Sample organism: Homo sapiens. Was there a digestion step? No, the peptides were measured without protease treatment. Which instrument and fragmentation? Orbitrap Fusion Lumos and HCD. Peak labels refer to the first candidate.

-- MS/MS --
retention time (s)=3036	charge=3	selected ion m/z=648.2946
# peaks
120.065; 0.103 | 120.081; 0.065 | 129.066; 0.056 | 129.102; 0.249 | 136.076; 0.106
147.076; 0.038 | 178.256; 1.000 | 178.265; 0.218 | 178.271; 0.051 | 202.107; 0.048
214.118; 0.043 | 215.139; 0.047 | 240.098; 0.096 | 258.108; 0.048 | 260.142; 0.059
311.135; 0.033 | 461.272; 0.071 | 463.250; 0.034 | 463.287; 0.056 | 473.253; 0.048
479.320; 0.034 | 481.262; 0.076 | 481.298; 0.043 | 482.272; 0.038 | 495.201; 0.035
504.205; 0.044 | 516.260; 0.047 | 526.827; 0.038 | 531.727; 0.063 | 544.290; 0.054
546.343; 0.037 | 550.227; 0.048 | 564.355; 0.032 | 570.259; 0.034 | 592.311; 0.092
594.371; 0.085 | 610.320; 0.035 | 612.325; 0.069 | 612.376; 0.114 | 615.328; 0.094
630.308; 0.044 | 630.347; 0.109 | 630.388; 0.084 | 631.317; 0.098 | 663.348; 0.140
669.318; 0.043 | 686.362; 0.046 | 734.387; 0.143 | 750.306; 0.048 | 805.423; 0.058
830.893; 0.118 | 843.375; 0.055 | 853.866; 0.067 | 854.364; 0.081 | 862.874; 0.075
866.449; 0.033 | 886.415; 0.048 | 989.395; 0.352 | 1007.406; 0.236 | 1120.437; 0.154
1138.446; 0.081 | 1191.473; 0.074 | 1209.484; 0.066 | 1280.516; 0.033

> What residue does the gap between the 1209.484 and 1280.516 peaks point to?
That is a gap of 71.032, so it matches alanine (A) (residue mass 71.037).

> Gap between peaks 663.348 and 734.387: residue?
With a residue mass of 71.037, alanine (A) matches the gap of 71.039.

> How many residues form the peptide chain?
Residues: 17.

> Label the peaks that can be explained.
y1	120.07
y4	461.27
y5	592.31
y6	663.35
y7	734.39
y8	805.42
b2	258.11
b8	1007.41
b8(2+)	504.21
b9	1138.45
b10	1209.48
b11	1280.52
b15(2+)	862.87
b2-H2O	240.10
b3-H2O	311.14
b8-H2O	989.40
b8-H2O(2+)	495.20
b9-H2O	1120.44
b10-H2O	1191.47
b15-H2O(2+)	853.87
b15-NH3(2+)	854.36
int AAA	214.12
int MKNV	473.25
int RYDD	550.23
immonium Y	136.08

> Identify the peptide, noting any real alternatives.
{"EQAERYDDMAAAMKNVT": 0.99}

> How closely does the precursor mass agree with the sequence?
The deviation from the calculated m/z of 648.2926 is +3.0 ppm.

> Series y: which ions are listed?
y1, y4, y5, y6, y7 and y8.

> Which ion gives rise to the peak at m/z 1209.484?
The peak at m/z 1209.484 is the ion b10, which here means the first 10 residues (EQAERYDDMA), charge 1+.

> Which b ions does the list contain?
b2, b8, b9, b10, b11 and b15.